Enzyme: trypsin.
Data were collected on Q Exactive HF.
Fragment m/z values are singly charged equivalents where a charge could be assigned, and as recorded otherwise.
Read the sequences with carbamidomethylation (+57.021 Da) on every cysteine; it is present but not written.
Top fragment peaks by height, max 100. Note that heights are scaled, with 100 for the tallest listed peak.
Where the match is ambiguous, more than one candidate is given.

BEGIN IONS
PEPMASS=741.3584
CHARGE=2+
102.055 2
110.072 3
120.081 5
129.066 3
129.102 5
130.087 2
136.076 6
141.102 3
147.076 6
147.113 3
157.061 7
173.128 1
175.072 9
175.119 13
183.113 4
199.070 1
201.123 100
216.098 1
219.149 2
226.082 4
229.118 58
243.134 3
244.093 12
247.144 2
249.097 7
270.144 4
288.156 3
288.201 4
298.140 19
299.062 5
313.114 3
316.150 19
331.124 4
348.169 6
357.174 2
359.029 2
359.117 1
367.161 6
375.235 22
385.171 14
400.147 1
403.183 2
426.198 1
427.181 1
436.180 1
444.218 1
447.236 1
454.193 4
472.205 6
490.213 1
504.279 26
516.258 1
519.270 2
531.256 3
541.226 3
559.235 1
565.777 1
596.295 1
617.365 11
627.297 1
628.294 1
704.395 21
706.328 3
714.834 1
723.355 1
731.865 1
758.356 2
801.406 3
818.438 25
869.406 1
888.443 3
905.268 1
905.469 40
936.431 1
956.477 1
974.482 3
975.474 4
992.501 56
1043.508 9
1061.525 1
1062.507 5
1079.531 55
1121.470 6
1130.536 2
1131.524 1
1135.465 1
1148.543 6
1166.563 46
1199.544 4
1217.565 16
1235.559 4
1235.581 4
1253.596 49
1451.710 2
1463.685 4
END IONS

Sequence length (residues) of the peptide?
It contains 14 residues.

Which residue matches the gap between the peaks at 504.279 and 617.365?
Difference 113.086, in line with leucine or isoleucine (L/I) (residue mass 113.084).

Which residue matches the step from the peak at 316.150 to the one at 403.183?
Spacing 87.033 -> serine (S), residue mass 87.032.

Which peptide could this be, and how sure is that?
DLSSSSSNSIESLR (99%)

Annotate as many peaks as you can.
201.123 a2; 229.118 b2; 992.501 y9; 1079.531 y10; 1253.596 y12; 1166.563 y11; 905.469 y8; 504.279 y4; 818.438 y7; 375.235 y3; 704.395 y6; 316.150 b3; 298.140 b3-H2O; 385.171 b4-H2O; 175.119 y1; 617.365 y5; 175.072 SS internal; 157.061 SS-H2O internal; 147.076 SS-CO internal; 472.205 b5-H2O; 1062.507 y10-NH3; 975.474 y9-NH3; 1235.581 y12-H2O; 288.201 y2; 888.443 y8-NH3; 974.482 y9-H2O; 801.406 y7-NH3; 288.156 a3; 243.134 IE internal; 403.183 b4; 102.055 immonium E; 559.235 b6-H2O; 490.213 b5; 627.297 y12++; 1061.525 y10-H2O

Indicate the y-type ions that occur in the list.
y1, y2, y3, y4, y5, y6, y7, y8, y9, y10, y11 and y12.

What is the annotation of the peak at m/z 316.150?
The identity of the m/z 316.150 peak is b3: the first 3 residues (DLS), charge 1+.

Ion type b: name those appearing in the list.
b2, b3, b4 and b5.

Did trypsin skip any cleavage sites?
Zero missed sites.